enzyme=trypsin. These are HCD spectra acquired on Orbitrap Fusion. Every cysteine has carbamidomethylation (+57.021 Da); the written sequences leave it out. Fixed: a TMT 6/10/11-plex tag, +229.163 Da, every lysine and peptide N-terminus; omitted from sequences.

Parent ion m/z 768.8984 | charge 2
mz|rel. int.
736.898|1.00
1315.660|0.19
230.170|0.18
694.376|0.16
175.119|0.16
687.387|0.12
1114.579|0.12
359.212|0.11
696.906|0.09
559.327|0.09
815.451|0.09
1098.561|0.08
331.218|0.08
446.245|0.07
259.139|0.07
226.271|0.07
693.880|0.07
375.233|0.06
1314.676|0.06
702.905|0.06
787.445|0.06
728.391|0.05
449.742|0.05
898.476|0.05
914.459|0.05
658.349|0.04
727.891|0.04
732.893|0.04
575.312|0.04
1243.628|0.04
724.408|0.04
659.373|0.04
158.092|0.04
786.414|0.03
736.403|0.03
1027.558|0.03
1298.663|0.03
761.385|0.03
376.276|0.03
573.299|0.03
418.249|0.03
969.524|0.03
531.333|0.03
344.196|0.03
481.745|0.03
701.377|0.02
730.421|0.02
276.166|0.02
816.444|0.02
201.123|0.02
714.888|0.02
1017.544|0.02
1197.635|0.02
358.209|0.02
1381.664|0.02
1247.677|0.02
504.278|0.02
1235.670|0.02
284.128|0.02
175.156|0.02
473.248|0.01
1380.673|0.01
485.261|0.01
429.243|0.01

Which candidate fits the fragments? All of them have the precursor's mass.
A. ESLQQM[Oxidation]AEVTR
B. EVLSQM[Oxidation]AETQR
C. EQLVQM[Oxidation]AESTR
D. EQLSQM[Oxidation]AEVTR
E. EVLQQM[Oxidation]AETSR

Choice A, ESLQQM[Oxidation]AEVTR. The b and y ions that match come to 10 for A, 2 for B, 3 for C, 8 for D and 2 for E.

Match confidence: 99%
Peaks accounted for:
m/z 158.092: y1-NH3
m/z 175.119: y1
m/z 230.170: intact tag
m/z 259.139: y2-NH3
m/z 276.166: y2
m/z 331.218: a1
m/z 358.209: y3-NH3
m/z 359.212: b1
m/z 375.233: y3
m/z 418.249: a2
m/z 446.245: b2
m/z 504.278: y4
m/z 531.333: a3
m/z 559.327: b3
m/z 575.312: y5
m/z 658.349: y6-CH4SO
m/z 687.387: b4
m/z 736.898: p-CH4SO(2+)
m/z 786.414: y7-CH4SO
m/z 787.445: a5
m/z 815.451: b5
m/z 898.476: b6-CH4SO
m/z 969.524: b7-CH4SO
m/z 1027.558: y9-CH4SO
m/z 1098.561: b8-CH4SO
m/z 1114.579: y10-CH4SO
m/z 1197.635: b9-CH4SO
m/z 1243.628: b9-H2O